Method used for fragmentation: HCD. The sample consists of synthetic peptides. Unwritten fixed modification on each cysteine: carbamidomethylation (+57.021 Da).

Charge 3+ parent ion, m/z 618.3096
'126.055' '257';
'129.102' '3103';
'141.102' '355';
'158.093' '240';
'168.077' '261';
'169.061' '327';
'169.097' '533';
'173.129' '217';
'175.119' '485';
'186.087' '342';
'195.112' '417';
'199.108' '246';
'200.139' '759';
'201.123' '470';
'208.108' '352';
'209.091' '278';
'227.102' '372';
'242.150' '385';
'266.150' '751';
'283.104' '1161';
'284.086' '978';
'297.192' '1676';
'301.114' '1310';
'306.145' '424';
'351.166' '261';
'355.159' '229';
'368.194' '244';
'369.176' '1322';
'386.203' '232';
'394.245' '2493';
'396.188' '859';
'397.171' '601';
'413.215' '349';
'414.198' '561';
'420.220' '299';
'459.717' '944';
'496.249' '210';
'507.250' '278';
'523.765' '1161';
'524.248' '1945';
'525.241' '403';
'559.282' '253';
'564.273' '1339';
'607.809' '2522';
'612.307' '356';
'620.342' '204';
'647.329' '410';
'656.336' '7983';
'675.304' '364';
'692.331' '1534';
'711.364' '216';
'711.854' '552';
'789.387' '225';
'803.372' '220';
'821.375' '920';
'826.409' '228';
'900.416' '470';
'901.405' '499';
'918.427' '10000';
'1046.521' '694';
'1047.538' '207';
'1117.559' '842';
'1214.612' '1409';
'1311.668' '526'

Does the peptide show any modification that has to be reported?
Negative.

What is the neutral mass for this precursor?
1851.907 Da [(m/z − 1.00728) × 3].

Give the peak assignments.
{"141.102": "internal PA-CO", "158.093": "a2", "168.077": "b2-H2O", "169.061": "b2-NH3", "169.097": "internal PA", "175.119": "y1", "186.087": "b2", "195.112": "internal PP", "199.108": "internal PE-CO", "200.139": "internal AK", "209.091": "internal PE-H2O", "227.102": "internal PE", "242.150": "internal LQ", "266.150": "internal PPA", "283.104": "b3-H2O", "284.086": "b3-NH3", "297.192": "internal PAK", "301.114": "b3", "355.159": "internal PEQ", "386.203": "a4", "394.245": "internal PPAK", "396.188": "b4-H2O", "397.171": "b4-NH3", "414.198": "b4", "420.220": "y4", "459.717": "y9^2", "507.250": "y5", "523.765": "y10^2", "524.248": "b5-H2O", "559.282": "y11^2", "564.273": "y6", "607.809": "y12^2", "612.307": "p-H2O^3", "620.342": "internal PPAKPE", "647.329": "y13-H2O^2", "656.336": "y13^2", "675.304": "y7-NH3", "692.331": "y7", "711.364": "y14-H2O^2", "711.854": "y14-NH3^2", "789.387": "b8-H2O", "821.375": "y8", "900.416": "y9-H2O", "901.405": "y9-NH3", "918.427": "y9", "1046.521": "y10", "1117.559": "y11", "1214.612": "y12", "1311.668": "y13"}

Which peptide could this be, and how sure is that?
QGDLQPPAKPEQGSSASR
Posterior probability: 0.99